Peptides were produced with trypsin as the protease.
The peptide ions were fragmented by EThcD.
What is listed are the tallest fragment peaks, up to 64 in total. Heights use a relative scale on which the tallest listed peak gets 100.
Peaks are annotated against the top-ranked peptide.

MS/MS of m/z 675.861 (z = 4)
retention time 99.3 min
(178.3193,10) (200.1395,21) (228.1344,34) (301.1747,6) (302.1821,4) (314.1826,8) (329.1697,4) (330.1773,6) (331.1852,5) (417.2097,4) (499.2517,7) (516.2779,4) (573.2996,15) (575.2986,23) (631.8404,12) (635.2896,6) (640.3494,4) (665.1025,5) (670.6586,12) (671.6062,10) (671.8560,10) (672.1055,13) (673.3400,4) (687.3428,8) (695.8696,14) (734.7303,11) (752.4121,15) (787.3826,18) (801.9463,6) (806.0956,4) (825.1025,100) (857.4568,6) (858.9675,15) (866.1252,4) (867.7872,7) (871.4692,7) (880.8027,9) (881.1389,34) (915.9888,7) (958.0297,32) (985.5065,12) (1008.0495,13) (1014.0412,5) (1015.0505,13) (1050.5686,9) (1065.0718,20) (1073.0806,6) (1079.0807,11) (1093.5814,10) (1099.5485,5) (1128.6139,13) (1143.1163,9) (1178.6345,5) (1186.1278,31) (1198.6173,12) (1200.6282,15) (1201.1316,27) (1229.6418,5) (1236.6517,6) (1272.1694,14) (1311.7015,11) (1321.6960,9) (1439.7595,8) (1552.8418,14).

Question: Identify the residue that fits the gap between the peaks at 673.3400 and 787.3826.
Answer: It works out to 114.0426, which fits asparagine (N) (residue mass 114.0429).

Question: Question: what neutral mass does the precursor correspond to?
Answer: Take the m/z, subtract 1.00728, multiply what remains by 4, and you get 2699.415 Da.

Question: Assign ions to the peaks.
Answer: 1073.0806 y20++ | 734.7303 y21+++ | 806.0956 y23+++ | 825.1025 y24+++ | 331.1852 z3 | 673.3400 z7 | 787.3826 z8 | 575.2986 z11++ | 631.8404 z12++ | 695.8696 z13++ | 752.4121 z14++ | 801.9463 z15++ | 858.9675 z16++ | 915.9888 z17++ | 1008.0495 z19++ | 1065.0718 z20++ | 1093.5814 z21++ | 1143.1163 z22++ | 1200.6282 z23++ | 857.4568 z25+++ | 228.1344 b2 | 499.2517 b5 | 302.1821 c3 | 417.2097 c4 | 516.2779 c5 | 573.2996 c6 | 687.3428 c7 | 871.4692 c9 | 985.5065 c10 | 1099.5485 c11 | 1198.6173 c12 | 1311.7015 c13 | 1439.7595 c14 | 1552.8418 c15 | 958.0297 c18++ | 1015.0505 c19++ | 1050.5686 c20++ | 1079.0807 c21++ | 1128.6139 c22++ | 1186.1278 c23++ | 1236.6517 c24++ | 1272.1694 c25++ | 330.1773 y3-NH3 | 301.1747 c3-H | 200.1395 a2 | 671.6062 parent-NH3++++ | 671.8560 parent-NH3++++ isotope | 672.1055 parent-NH3++++ 2nd isotope | 1201.1316 z23++ isotope

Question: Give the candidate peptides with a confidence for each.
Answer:
* NIGDVGNLANNVLQLKPHNAGVDTAR, near certain

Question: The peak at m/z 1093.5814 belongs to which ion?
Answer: That peak, m/z 1093.5814, is z21++: the last 21 residues (GNLANNVLQLKPHNAGVDTAR), charge 2+.